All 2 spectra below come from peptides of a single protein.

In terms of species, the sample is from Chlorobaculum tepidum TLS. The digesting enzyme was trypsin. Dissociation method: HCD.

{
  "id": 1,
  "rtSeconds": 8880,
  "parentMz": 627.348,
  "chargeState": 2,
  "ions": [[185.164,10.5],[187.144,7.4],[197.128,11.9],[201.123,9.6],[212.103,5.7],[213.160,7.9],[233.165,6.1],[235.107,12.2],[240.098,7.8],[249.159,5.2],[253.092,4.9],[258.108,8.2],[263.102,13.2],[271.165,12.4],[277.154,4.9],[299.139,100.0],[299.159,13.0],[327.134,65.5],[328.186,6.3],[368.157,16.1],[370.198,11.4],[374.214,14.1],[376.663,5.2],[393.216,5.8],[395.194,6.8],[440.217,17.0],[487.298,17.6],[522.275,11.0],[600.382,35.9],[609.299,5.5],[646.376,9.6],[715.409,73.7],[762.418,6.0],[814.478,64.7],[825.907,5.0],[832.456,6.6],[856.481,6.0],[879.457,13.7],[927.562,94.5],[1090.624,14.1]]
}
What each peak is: 374.214 -> y3, 487.298 -> y4, 600.382 -> y5, 715.409 -> y6, 814.478 -> y7, 927.562 -> y8, 1090.624 -> y9, 327.134 -> b2, 440.217 -> b3, 299.139 -> a2, 185.164 -> LV-CO internal, 213.160 -> LV internal, 249.159 -> YL-CO internal, 277.154 -> YL internal, 328.186 -> LVD internal
Rank 1: YYLVDILAQR - 99%

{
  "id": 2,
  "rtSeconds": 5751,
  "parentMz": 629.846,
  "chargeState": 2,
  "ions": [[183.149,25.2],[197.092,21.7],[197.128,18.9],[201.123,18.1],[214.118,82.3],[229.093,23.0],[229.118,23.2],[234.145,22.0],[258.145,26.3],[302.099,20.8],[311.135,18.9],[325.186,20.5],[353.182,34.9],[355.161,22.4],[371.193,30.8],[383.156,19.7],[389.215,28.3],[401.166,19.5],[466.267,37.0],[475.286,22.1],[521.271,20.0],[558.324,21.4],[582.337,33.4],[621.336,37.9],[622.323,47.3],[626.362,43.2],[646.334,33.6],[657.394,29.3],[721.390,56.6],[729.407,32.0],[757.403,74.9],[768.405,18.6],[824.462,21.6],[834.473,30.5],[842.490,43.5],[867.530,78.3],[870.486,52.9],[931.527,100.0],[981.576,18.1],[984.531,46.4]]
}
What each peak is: 234.145 -> y2, 475.286 -> y5, 622.323 -> y6, 721.390 -> y7, 834.473 -> y8, 931.527 -> y9, 466.267 -> y9^2+, 214.118 -> b2, 558.324 -> y6-CH4SO, 657.394 -> y7-CH4SO, 867.530 -> y9-CH4SO, 981.576 -> y10-CH4SO, 197.092 -> b2-NH3, 311.135 -> b3-NH3, 521.271 -> b5-NH3, 621.336 -> precursor-NH3^2+, 258.145 -> GLS internal, 325.186 -> NPL internal
Rank 1: VNNPLVM[+15.9949]AGLSK - 99%

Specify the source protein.
Glutamate--cysteine ligase (CT1876, Q8KBB3).

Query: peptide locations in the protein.
VNNPLVMAGLSK (79-90), YYLVDILAQR (432-441).

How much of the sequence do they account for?
22/485 residues (5%).